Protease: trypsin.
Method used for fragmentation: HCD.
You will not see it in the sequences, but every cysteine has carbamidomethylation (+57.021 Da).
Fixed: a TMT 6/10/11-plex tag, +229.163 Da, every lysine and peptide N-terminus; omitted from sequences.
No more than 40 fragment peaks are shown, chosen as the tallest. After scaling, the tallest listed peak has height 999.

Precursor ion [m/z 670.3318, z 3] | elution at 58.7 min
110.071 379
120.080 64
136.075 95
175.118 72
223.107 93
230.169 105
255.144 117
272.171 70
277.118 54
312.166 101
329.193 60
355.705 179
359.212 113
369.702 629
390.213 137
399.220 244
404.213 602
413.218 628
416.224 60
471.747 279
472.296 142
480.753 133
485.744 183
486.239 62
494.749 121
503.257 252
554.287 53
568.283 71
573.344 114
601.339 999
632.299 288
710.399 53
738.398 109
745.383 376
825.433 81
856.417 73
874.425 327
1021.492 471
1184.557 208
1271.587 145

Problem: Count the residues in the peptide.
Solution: 15 amino acid residues.

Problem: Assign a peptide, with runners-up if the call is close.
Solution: ELEHSYFELESSGPR (99%)

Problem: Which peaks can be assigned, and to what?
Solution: 175.118 y1 | 272.171 y2 | 329.193 y3 | 416.224 y4 | 503.257 y5 | 632.299 y6 | 745.383 y7 | 874.425 y8 | 1021.492 y9 | 1184.557 y10 | 1271.587 y11 | 359.212 b1 | 472.296 b2 | 601.339 b3 | 738.398 b4 | 369.702 b4 2+ | 825.433 b5 | 413.218 b5 2+ | 494.749 b6 2+ | 568.283 b7 2+ | 255.144 y2-NH3 | 312.166 y3-NH3 | 856.417 y8-H2O | 404.213 b5-H2O 2+ | 485.744 b6-H2O 2+ | 573.344 a3 | 710.399 a4 | 277.118 int(FE) | 110.071 immonium H | 120.080 immonium F | 136.075 immonium Y | 230.169 cleaved tag

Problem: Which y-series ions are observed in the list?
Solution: y1, y2, y3, y4, y5, y6, y7, y8, y9, y10 and y11.

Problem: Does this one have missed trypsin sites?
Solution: No missed sites.

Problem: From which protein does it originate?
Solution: Protein kinase C-binding protein NELL1 (Nell1, Q2VWQ2, Mus musculus), residues 108 to 122.

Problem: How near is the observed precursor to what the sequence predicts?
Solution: Computed m/z 670.3320, giving -0.3 ppm error.